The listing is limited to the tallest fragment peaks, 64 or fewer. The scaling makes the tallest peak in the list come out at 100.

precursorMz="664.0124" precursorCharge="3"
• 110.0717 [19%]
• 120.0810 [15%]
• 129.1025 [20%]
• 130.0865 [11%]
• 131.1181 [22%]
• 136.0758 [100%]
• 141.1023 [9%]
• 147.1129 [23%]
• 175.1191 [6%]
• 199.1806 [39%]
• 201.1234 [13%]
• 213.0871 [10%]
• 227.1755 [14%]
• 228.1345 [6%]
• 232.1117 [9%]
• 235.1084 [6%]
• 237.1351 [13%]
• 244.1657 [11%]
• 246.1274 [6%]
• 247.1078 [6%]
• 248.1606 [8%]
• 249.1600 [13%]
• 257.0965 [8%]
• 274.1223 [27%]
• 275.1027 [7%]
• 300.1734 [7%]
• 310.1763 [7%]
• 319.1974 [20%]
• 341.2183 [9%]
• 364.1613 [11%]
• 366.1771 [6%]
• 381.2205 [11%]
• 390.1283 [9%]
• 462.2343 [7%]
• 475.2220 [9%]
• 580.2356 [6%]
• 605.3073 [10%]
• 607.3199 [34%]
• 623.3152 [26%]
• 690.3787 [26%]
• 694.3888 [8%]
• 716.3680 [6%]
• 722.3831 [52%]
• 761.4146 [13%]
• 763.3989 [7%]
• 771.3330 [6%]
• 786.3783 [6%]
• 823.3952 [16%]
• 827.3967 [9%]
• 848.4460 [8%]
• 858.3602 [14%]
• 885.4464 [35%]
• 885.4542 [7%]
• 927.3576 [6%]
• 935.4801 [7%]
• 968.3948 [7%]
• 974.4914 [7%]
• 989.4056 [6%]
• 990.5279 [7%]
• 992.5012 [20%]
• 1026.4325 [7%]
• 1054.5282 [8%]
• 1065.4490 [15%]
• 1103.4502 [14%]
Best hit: VHEGSLVYIGSSAGTNVATK
Estimated confidence: 0.99
Alternative assignments: none
Calculated monoisotopic mass: 1989.0167 Da
Matched intensity: 49%
Bonds covered: 13 of 19
Protein match: dipeptidase E (LOC118273750, A0A2H1WLQ0)
Location: 114-133
Protein's organism: Spodoptera frugiperda
Observed mass: 1989.015 Da
Marked peaks:
y1 147.1129
y2 248.1606
y3 319.1974
y7 690.3787
y8 761.4146
y9 848.4460
y10 935.4801
y11 992.5012
b2 237.1351
b3 366.1771
b6 623.3152
b7 722.3831
b8 885.4464
y1-H2O 129.1025
y1-NH3 130.0865
y4-NH3²⁺ 201.1234
y11-H2O 974.4914
b6-H2O 605.3073
a7 694.3888
imm H 110.0717
imm Y 136.0758

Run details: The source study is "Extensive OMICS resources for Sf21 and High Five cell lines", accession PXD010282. The study covers Spodoptera frugiperda and Trichoplusia ni. Sample details: strain: Sf21; material: cells; extract: tryptic peptides, high pH reversed-phase prefractionated; method: MaxQuant Andromeda peak list, HCD FTMS. Proteins were proteolysed with trypsin. Charge deconvolution was applied to those fragments whose charge was readable.